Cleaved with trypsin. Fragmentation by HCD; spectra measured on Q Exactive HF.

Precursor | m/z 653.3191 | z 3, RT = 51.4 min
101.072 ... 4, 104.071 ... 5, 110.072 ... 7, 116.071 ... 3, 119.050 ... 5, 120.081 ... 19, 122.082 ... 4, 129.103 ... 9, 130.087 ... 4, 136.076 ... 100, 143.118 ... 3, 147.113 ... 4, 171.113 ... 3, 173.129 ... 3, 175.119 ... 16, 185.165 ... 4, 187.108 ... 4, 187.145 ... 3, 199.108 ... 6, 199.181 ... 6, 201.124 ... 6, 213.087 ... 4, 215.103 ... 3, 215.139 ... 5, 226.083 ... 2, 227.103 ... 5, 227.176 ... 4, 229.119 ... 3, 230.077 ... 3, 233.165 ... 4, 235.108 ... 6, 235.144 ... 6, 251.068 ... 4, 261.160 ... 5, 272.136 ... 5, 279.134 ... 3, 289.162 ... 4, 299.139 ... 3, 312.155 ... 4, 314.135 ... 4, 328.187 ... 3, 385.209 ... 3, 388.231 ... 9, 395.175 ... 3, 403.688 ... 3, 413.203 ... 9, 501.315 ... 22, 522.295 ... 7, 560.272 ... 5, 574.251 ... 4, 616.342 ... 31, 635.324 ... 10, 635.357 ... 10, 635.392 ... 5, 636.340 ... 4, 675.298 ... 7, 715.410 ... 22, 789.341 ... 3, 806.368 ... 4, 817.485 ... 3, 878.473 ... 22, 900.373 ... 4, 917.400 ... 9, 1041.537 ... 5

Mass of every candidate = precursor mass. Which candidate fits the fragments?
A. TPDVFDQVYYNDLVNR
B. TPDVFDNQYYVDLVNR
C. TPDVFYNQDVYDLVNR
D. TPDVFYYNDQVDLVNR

Answer: B

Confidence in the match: confident
Peak annotations:
101.072,Imm-Q
120.081,Imm-F
136.076,Imm-Y
171.113,a2
175.119,y1
187.108,internal-DV-CO
199.108,b2
201.124,internal-DL-CO
213.087,internal-PD
215.103,internal-DV
229.119,internal-DL
230.077,internal-DN
272.136,y2-NH3
289.162,y2
312.155,internal-PDV
314.135,b3
328.187,internal-VDL
385.209,a4
388.231,y3
413.203,b4
501.315,y4
560.272,b5
574.251,internal-PDVFD
616.342,y5
675.298,b6
715.410,y6
789.341,b7
878.473,y7
900.373,b8-NH3
917.400,b8
1041.537,y8